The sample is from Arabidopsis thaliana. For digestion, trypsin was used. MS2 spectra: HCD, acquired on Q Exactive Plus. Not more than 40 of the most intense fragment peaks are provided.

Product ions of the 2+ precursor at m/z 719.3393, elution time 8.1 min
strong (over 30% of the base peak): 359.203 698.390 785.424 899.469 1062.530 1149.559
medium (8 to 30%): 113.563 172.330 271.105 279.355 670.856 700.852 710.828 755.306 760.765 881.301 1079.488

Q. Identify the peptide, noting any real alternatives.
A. GGSSSYNSPK[+114.0429]PSR
P(correct): 99%

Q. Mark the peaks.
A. 359.203 -> y3+, 698.390 -> y5+, 785.424 -> y6+, 899.469 -> y7+, 1062.530 -> y8+, 1149.559 -> y9+, 271.105 -> b4-H2O+, 710.828 -> precursor-NH3++

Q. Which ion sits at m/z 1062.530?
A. The peak at m/z 1062.530 is assigned to y8+, which represents the last 8 residues (YNSPKPSR), charge 1+.

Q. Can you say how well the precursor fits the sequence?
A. We calculate m/z 719.3395, so the error is -0.3 ppm.